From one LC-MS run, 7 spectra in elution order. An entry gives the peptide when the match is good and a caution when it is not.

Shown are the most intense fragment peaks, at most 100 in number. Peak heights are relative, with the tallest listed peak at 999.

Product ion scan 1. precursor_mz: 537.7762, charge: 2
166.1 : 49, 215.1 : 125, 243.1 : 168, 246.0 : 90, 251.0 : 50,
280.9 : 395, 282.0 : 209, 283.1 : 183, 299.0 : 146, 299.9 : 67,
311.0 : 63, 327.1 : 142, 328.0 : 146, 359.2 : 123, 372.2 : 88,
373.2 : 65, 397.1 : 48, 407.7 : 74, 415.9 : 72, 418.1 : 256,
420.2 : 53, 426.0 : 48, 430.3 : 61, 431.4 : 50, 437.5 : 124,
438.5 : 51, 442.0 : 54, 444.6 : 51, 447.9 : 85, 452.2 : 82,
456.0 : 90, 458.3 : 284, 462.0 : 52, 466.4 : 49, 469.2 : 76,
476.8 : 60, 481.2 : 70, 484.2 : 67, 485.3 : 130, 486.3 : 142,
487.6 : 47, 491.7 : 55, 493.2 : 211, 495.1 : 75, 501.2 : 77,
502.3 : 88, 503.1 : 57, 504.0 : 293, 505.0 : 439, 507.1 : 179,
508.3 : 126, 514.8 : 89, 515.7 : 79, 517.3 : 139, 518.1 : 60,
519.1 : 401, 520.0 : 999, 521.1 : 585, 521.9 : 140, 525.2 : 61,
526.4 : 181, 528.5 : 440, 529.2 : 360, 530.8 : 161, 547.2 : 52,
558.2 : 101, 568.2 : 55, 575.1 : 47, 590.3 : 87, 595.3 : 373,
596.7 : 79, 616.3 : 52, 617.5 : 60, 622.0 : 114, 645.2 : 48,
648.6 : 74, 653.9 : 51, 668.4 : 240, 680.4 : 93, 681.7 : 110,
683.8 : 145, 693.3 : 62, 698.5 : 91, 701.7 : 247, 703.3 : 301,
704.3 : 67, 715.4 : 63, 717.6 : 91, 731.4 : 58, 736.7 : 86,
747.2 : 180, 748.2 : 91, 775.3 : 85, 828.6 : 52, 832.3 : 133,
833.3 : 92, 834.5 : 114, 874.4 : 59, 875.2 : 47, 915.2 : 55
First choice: unassigned

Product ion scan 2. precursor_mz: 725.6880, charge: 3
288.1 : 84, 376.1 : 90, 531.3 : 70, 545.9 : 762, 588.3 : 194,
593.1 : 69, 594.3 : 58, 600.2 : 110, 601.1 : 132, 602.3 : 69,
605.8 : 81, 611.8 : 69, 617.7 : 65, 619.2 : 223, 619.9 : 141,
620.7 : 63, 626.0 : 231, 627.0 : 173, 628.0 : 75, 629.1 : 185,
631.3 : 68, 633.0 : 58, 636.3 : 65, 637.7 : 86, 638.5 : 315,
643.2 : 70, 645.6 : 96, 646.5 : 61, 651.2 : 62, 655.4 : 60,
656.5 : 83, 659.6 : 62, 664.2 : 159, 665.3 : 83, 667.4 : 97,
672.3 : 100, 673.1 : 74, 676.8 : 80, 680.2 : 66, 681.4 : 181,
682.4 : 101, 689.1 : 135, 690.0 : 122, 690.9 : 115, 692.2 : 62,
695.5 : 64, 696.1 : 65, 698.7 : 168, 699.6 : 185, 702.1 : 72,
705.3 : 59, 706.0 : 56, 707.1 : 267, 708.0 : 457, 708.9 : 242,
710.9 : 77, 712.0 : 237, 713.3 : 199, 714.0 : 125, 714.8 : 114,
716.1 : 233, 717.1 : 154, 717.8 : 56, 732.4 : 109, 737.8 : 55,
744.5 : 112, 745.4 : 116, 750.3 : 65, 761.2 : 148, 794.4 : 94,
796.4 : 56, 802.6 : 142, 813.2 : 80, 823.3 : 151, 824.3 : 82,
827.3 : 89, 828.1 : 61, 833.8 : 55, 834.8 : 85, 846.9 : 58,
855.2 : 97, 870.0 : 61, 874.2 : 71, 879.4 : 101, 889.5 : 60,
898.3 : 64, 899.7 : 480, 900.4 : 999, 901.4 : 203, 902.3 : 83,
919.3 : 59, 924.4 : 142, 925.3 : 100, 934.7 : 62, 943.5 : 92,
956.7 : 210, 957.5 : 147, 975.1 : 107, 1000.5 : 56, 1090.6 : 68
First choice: no reliable match

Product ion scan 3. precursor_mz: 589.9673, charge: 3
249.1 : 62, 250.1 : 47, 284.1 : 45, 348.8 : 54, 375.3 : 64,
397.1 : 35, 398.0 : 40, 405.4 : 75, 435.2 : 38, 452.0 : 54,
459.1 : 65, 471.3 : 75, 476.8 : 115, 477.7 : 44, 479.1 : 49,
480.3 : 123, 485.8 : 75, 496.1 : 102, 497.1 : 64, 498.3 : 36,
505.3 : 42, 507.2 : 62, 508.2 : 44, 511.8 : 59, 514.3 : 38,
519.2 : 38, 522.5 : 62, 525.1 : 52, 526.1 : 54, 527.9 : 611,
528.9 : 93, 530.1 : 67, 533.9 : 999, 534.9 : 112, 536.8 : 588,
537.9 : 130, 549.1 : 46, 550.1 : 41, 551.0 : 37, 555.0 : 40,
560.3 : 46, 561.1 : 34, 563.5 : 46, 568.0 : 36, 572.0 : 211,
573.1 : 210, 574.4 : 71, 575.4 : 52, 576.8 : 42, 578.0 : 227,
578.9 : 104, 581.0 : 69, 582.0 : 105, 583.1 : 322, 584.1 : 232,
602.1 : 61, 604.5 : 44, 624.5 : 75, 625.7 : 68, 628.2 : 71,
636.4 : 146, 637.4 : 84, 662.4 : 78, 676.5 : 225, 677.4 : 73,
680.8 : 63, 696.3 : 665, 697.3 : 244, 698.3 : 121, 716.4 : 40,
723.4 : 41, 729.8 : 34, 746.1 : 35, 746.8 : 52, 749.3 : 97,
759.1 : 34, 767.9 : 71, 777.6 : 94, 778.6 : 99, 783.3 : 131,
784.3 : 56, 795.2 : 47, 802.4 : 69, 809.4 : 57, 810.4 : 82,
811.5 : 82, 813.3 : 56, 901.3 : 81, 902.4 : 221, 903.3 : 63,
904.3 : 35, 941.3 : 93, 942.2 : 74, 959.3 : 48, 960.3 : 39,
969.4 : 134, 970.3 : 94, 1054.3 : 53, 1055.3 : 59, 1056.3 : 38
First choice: no confident match

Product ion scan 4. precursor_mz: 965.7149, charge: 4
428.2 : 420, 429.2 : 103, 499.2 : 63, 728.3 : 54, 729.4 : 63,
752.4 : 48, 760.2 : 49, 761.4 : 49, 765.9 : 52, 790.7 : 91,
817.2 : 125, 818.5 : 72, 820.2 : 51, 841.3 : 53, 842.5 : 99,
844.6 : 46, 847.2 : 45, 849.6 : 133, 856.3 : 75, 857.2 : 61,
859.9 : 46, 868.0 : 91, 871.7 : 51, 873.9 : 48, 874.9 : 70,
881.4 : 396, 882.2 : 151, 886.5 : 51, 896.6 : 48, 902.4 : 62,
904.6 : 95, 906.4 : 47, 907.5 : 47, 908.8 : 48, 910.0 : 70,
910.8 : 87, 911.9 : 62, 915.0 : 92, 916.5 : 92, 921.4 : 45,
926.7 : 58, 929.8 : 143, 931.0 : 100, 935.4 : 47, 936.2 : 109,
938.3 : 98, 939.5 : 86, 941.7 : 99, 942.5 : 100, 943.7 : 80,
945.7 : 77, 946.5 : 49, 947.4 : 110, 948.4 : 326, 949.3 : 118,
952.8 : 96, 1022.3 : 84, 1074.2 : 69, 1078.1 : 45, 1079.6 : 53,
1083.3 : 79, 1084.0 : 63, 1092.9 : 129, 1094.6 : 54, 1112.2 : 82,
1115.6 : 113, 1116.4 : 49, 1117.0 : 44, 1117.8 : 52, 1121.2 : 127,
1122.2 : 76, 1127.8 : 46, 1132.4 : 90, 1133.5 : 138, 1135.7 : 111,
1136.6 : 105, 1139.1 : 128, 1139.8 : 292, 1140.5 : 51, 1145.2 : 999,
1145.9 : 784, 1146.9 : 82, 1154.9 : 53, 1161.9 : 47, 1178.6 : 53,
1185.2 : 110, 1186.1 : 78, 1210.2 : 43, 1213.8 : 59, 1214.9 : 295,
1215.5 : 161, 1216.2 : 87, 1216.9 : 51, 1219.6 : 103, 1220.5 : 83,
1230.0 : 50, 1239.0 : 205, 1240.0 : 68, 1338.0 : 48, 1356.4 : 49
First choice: none found

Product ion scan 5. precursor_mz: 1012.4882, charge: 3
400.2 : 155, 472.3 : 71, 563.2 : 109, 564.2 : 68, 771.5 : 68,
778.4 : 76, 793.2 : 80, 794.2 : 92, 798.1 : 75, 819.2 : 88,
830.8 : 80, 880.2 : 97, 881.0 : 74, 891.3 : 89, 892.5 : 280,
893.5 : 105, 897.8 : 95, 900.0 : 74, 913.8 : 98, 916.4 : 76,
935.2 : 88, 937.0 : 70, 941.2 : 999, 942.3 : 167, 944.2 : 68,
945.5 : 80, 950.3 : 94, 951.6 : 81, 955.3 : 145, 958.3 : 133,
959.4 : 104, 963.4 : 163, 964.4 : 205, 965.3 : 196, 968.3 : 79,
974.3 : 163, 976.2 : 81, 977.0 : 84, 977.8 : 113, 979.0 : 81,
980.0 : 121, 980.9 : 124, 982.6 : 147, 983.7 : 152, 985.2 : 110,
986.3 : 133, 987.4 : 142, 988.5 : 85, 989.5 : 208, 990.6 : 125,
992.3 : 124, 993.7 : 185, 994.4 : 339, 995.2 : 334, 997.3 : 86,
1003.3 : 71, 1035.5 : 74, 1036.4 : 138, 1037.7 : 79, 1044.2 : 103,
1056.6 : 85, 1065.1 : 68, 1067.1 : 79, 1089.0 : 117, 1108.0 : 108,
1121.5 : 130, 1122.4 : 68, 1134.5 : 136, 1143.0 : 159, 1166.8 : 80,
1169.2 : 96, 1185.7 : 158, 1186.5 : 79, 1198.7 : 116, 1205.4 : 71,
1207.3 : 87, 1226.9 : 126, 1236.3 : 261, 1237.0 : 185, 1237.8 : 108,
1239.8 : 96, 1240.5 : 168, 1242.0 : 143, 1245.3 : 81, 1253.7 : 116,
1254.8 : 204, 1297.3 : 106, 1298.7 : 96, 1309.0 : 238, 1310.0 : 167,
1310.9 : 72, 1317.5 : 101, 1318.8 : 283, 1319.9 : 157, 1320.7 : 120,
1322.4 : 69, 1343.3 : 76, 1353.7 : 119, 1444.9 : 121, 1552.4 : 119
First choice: unknown

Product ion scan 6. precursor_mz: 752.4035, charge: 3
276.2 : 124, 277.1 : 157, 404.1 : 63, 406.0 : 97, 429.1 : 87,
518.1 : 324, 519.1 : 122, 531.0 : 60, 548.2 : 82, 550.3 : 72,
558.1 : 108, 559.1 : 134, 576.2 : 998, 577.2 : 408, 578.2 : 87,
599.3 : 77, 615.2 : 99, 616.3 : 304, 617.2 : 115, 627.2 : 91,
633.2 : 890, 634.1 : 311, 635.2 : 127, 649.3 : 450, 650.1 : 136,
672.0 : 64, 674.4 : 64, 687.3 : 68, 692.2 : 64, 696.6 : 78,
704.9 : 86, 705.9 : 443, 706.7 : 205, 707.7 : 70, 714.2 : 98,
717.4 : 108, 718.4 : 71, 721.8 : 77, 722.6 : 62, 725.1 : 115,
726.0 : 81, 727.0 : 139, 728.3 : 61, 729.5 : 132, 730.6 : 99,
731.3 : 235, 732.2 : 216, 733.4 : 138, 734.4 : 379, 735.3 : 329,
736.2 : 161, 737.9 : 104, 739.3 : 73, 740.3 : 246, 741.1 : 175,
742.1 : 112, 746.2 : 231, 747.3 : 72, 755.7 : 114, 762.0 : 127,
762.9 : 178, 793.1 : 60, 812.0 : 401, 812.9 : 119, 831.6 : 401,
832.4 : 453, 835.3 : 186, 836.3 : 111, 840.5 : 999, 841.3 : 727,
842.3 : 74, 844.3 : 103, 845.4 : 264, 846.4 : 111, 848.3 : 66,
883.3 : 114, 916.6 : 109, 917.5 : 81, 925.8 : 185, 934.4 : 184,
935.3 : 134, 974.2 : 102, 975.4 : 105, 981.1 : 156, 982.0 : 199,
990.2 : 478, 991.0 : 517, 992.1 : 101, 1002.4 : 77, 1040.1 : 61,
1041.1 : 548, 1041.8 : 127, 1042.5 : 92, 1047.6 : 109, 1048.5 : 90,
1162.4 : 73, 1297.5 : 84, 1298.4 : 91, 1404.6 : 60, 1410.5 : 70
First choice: unidentified

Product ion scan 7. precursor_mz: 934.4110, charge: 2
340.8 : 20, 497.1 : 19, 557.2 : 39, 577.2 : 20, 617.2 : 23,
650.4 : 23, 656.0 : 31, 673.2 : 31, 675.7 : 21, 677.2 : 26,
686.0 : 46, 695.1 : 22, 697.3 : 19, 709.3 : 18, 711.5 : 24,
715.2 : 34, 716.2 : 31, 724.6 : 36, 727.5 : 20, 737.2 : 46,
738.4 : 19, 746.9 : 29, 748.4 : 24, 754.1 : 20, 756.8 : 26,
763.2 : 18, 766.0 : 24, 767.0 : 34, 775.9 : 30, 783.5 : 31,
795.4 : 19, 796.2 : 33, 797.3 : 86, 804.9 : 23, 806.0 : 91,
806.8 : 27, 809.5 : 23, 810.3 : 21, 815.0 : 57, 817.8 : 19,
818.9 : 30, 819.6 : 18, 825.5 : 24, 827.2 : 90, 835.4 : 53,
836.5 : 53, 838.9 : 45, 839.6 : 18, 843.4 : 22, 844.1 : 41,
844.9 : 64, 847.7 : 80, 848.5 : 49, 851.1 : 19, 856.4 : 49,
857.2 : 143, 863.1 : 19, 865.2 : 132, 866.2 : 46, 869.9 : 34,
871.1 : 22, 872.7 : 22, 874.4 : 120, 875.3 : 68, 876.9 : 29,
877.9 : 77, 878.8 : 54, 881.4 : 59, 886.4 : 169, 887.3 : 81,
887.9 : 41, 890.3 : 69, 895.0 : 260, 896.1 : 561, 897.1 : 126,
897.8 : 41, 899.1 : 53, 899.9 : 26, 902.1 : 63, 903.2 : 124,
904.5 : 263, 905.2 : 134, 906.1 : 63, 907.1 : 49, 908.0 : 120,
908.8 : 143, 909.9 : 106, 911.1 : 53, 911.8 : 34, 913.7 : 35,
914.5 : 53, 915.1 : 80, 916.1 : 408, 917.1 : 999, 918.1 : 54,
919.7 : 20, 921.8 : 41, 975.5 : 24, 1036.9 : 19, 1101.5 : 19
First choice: none found

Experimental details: Cleaved with trypsin. Dissociation method: CID. Fragments were measured at unit resolution, so match them within 0.5 m/z.